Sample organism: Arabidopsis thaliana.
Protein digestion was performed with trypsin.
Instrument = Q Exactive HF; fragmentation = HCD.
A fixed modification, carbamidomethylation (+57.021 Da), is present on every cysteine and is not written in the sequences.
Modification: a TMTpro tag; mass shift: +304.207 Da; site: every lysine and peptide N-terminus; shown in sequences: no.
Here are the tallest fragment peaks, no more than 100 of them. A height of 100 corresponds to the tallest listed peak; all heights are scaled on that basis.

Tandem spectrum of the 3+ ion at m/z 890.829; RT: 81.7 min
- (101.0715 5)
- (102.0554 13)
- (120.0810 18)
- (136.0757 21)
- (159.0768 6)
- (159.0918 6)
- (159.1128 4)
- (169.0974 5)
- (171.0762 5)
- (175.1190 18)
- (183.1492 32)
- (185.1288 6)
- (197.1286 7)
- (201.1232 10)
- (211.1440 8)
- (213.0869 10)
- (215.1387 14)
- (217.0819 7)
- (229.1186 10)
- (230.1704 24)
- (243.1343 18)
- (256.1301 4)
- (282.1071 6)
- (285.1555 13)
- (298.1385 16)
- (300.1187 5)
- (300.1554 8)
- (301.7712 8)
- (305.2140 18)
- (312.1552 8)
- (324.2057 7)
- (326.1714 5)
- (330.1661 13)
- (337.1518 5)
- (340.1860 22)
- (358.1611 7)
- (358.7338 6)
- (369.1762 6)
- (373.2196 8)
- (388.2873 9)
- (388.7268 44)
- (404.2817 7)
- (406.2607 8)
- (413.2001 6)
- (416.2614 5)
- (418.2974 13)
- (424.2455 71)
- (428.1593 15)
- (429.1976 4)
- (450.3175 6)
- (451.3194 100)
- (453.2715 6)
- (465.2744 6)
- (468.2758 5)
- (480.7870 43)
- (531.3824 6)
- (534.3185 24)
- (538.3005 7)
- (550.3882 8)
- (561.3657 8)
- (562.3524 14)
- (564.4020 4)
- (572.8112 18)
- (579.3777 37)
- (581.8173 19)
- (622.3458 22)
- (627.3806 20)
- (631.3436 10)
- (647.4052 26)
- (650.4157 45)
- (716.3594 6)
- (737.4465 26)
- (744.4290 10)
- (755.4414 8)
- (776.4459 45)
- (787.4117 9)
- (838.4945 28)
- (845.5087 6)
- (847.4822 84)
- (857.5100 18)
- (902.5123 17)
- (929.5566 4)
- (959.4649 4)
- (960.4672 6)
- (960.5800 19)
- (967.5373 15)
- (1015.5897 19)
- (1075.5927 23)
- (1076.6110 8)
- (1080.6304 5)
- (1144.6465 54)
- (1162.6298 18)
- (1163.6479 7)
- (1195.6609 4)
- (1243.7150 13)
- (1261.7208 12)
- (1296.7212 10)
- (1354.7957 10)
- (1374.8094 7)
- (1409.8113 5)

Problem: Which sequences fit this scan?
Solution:
  TQLEALDSVITDLETSAQK, probability 0.99

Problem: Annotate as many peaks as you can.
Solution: 451.3194: y1; 847.4822: b5; 776.4459: b4; 650.4157: y3; 579.3777: y2; 838.4945: y5; 647.4052: b3; 737.4465: y4; 534.3185: b2; 1075.5927: b7; 1162.6298: b8; 305.2140: cleaved tag; 967.5373: y6; 562.3524: y2-NH3; 102.0554: immonium E; 330.1661: int ITD; 406.2607: b1; 300.1554: int ALD; 561.3657: y2-H2O; 312.1552: int ITD-H2O; 358.1611: int DLE; 1080.6304: y7; 101.0715: immonium Q; 429.1976: int EALD; 1195.6609: y8